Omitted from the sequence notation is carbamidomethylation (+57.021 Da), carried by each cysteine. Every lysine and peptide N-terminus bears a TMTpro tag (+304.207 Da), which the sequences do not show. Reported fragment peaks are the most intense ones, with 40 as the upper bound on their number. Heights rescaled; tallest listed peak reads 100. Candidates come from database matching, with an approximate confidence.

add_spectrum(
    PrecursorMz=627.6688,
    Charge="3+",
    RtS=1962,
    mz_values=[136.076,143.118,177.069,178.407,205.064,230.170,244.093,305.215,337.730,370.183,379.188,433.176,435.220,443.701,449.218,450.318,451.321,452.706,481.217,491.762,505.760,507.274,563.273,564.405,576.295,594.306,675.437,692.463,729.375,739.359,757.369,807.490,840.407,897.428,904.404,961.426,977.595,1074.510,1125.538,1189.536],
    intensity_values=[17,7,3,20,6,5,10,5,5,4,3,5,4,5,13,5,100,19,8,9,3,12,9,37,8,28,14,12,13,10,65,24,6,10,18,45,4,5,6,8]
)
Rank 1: SDSYM(ox)GLDQIK, probability 99%
Monoisotopic mass: 1879.9847 Da
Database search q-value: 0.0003
Precursor neutral mass: 1879.985 Da
Residues whose order the peaks leave open: S1-D2
Explained peaks:
451.321: y1
757.369: b4
961.426: b6
564.405: y2
594.306: b3
807.490: y4
904.404: b5
136.076: imm Y
675.437: y3-NH3
729.375: a4
507.274: b2
692.463: y3
897.428: b6-CH4SO
244.093: internal DQ
739.359: b4-H2O
576.295: b3-H2O
1189.536: b8
840.407: b5-CH4SO
205.064: internal M(ox)G
1125.538: b8-CH4SO
305.215: cleaved tag
433.176: internal M(ox)GLD
1074.510: b7
977.595: y6
177.069: internal M(ox)G-CO

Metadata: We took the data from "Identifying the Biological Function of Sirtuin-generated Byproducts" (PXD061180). Material from Homo sapiens was analysed. The digesting enzyme was trypsin. Fragment spectra were generated by HCD and measured on Orbitrap Fusion Lumos.